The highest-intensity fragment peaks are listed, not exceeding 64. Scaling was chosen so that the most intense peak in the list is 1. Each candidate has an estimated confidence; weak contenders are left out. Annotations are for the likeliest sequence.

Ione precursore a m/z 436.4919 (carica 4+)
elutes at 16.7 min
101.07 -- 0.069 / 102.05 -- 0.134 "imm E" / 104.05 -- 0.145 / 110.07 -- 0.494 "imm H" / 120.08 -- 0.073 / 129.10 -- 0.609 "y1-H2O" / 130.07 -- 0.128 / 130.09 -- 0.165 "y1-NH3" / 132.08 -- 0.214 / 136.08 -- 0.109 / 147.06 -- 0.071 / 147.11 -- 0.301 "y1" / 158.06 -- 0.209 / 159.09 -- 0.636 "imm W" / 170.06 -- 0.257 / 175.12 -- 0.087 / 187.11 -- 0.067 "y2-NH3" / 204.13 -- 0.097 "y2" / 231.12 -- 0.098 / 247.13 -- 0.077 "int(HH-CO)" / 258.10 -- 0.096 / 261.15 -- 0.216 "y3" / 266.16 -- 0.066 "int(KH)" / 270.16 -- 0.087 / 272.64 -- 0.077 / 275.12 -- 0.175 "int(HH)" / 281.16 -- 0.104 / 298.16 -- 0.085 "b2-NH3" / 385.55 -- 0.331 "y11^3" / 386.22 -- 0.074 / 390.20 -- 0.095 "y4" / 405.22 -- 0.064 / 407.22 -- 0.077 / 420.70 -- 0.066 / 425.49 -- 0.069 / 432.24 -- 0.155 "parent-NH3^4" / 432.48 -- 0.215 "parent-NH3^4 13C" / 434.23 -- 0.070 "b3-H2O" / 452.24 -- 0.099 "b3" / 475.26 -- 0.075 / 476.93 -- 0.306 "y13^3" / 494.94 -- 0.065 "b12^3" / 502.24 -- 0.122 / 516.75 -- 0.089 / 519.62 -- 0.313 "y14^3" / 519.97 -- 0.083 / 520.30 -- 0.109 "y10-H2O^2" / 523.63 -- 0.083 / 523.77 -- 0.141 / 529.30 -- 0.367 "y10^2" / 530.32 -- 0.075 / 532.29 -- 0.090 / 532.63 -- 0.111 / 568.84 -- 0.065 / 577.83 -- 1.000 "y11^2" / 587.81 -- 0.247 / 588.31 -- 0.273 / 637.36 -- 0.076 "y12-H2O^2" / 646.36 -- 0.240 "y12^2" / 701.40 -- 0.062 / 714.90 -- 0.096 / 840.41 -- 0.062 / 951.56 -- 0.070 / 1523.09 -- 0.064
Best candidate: WKHHPSIRPTLEGGK (prob. 99%)
Mods: none
Elemental formula: C79H123N25O20
Matched intensity: 62%
Species: Homo sapiens
Precursor neutral mass: 1741.938 Da

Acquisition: Material from Homo sapiens was analysed. The protease here was trypsin. For these spectra the fragmentation method was HCD.